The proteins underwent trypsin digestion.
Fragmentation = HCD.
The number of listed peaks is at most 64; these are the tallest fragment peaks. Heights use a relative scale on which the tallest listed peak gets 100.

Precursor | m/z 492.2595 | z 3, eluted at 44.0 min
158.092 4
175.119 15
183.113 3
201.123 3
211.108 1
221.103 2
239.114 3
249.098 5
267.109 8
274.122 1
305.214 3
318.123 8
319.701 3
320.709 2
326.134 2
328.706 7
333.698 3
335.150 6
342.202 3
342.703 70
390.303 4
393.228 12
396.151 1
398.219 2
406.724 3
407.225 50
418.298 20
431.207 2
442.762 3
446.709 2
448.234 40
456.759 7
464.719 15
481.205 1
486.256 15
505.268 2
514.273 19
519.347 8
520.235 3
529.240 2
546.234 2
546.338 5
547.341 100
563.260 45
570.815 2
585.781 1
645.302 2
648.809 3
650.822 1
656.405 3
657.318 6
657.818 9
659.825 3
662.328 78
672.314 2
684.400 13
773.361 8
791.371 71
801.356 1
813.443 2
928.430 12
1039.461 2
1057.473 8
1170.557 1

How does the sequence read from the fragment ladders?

Precursor m/z 492.2595, charge 3+, neutral mass 1473.757 Da.

From the C-terminus, the y series, with water plus one proton (19.018) as its origin:
y1 175.119: +156.101 = R
y2 335.150: +160.031 = C(+57.02)
y3 448.234: +113.084 = L/I
y4 563.260: +115.026 = D
y5 662.328: +99.068 = V
y6 791.371: +129.043 = E
y7 928.430: +137.059 = H
y8 1057.473: +129.043 = E
From the last y ion up to MH+: 417.29 = L/I with the terminal +304.21

Stepping through the b ions from the N-terminus, beginning from a proton (1.007):
b1 418.298: +417.291 = L/I with the terminal +304.21
b2 547.341: +129.043 = E
b3 684.400: +137.059 = H
b4 813.443: +129.043 = E

The peptide in the match is (tmtpro)-LEHEVDLC(cam)R, at 1473.757 Da by calculation. The masses do not tell L from I, so that choice is not read from the ladders.

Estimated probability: 0.99
Explained peaks:
- y1-NH3, 158.092
- y1, 175.119
- int(EH-CO), 239.114
- int(EH-H2O), 249.098
- int(EH), 267.109
- int(LC(cam)), 274.122
- cleaved tag, 305.214
- y2-NH3, 318.123
- b3-H2O++, 333.698
- y2, 335.150
- b3++, 342.703
- a1, 390.303
- int(EHE), 396.151
- b4-H2O++, 398.219
- b4++, 407.225
- b1, 418.298
- y3-NH3, 431.207
- y3, 448.234
- b5++, 456.759
- y7++, 464.719
- int(HEVD), 481.205
- precursor-H2O+++, 486.256
- b6-H2O++, 505.268
- b6++, 514.273
- a2, 519.347
- y8-H2O++, 520.235
- y8++, 529.240
- y4-NH3, 546.234
- b2, 547.341
- y4, 563.260
- b7++, 570.815
- y5-NH3, 645.302
- a3, 656.405
- y5, 662.328
- b3, 684.400
- y6-H2O, 773.361
- y6, 791.371
- b4, 813.443
- y7, 928.430
- y8-H2O, 1039.461
- y8, 1057.473